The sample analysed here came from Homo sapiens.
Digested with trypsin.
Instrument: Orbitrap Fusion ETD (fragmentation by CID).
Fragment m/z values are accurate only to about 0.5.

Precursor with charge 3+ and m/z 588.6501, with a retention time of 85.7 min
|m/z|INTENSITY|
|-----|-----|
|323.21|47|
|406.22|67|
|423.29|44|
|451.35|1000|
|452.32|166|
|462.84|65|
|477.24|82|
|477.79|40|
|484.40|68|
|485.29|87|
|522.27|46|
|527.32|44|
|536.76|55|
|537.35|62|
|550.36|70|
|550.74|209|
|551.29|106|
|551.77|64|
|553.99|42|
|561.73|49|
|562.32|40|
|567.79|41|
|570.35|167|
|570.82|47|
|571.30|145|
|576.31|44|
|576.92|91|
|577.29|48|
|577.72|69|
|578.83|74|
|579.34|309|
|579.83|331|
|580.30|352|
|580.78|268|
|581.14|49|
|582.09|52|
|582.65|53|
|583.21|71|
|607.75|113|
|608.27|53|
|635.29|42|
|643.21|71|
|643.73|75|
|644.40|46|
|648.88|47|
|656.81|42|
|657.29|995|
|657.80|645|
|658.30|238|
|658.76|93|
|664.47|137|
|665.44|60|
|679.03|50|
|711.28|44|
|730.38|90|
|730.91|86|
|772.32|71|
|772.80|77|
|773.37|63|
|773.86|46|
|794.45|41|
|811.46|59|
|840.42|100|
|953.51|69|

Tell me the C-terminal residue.
Lysine, K.

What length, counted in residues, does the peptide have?
9 residues long.

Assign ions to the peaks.
451.35 [y1], 657.29 [b8^2+], 550.74 [b6^2+], 452.32 [y1 iso1], 664.47 [y3], 607.75 [b7^2+], 840.42 [b4], 477.24 [b5^2+], 550.36 [y2], 953.51 [b5], 406.22 [y4^2+], 462.84 [y5^2+], 665.44 [y3 iso1], 811.46 [y4], 527.32 [y6^2+], 711.28 [b3]

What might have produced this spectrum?
(+304.21)-DYQELM(+15.99)NVK(+304.21) (near certain, 99%)

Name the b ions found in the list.
b3, b4, b5, b6, b7 and b8.